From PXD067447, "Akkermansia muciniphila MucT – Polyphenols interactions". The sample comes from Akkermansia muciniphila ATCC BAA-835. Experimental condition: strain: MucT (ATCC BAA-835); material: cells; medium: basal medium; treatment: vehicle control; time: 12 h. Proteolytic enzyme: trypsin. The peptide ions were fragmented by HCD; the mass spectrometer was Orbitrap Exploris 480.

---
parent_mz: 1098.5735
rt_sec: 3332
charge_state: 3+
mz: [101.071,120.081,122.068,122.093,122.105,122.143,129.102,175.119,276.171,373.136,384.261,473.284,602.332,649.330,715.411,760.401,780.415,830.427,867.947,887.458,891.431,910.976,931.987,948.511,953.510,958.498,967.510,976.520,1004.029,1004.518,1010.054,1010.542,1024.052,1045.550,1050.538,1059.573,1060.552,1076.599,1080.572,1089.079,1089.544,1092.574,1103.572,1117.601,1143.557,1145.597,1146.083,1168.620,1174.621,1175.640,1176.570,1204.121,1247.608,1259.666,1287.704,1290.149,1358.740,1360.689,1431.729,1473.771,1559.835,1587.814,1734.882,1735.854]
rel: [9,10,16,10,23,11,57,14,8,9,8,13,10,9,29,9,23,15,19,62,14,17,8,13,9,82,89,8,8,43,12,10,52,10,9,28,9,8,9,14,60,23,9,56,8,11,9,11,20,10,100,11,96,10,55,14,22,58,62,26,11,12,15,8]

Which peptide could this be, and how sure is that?
SEYIRNQILGIADNFKALASMAGDIEQVAR [confident, 99%]

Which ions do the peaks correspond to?
- imm(Q), 101.07
- imm(F), 120.08
- y1+, 175.12
- internal-FK, 276.17
- internal-KALA, 384.26
- y4+, 473.28
- y5+, 602.33
- b5+, 649.33
- y6+, 715.41
- y15++, 780.42
- b15++, 867.95
- y8+, 887.46
- b7+, 891.43
- y17++, 910.98
- b16++, 931.99
- y9+, 958.50
- b17++, 967.51
- a8+, 976.52
- b8+, 1004.52
- b18++, 1024.05
- b19++, 1059.57
- y20++, 1060.55
- y10+, 1089.54
- precursor-H2O+++, 1092.57
- b9+, 1117.60
- y22++, 1145.60
- b10+, 1174.62
- y11+, 1176.57
- b22++, 1204.12
- y12+, 1247.61
- b11+, 1287.70
- b24++, 1290.15
- b12+, 1358.74
- y13+, 1360.69
- y14+, 1431.73
- b13+, 1473.77
- y15+, 1559.84
- b14+, 1587.81
- b15+, 1734.88

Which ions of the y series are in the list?
y1, y4, y5, y6, y8, y9, y10, y11, y12, y13, y14, y15, y17, y20 and y22.

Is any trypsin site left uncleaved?
2, after R5 and K16.

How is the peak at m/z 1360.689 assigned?
The peak at m/z 1360.689 is the ion y13+, which here means the last 13 residues (LASMAGDIEQVAR), charge 1+.

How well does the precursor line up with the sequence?
The calculated value is m/z 1098.5697, and the resulting error is +3.4 ppm.